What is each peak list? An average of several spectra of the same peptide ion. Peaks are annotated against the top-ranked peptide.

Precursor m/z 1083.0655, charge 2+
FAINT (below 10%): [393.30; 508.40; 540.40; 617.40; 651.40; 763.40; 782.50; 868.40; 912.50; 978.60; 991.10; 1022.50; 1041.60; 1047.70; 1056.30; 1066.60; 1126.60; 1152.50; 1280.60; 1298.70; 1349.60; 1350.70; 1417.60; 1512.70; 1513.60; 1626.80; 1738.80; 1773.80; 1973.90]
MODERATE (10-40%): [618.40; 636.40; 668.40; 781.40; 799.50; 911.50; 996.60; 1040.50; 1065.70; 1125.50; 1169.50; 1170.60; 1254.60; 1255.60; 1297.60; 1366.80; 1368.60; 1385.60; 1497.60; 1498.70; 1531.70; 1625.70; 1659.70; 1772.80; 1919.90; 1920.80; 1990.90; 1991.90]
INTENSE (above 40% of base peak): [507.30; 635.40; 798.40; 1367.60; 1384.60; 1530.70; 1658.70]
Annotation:
y3	393.30
y4	507.30
y4 M+1	508.40
b5	540.40
y5-H2O	617.40
y5	635.40
y5 M+1	636.40
b6-NH3	651.40
b6	668.40
b7-H2O	763.40
b7	781.40
b7 M+1	782.50
y6	798.40
y6 M+1	799.50
b8	868.40
y7	911.50
y7 M+1	912.50
b9-H2O	978.60
y16^2+	991.10
b9	996.60
y8-H2O	1022.50
y8	1040.50
y8 M+1	1041.60
y17^2+	1047.70
b10	1125.50
b10 M+1	1126.60
y9-NH3	1152.50
y9	1169.50
y9 M+1	1170.60
b11	1254.60
b11 M+1	1255.60
y10-NH3	1280.60
y10	1297.60
y10 M+1	1298.70
b12-H2O	1349.60
b12	1367.60
b12 M+1	1368.60
y11	1384.60
y11 M+1	1385.60
y12	1497.60
y12 M+1	1498.70
b13-H2O	1512.70
b13	1530.70
b13 M+1	1531.70
y13	1625.70
y13 M+1	1626.80
b14	1658.70
b14 M+1	1659.70
y14	1738.80
b15	1772.80
b15 M+1	1773.80
b16	1919.90
b16 M+1	1920.80
b17-NH3	1973.90
b17	1990.90
b17 M+1	1991.90
Rank 1: ALLELQISQEELYQNFAR - 99%
Modifications: none | Elemental formula: C97H153N25O31 | Order not shown by the fragments: L3-E4

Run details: The sample was taken from Schizosaccharomyces pombe. Note that fragmentation was by CID. Fragment tolerance: 0.5 m/z.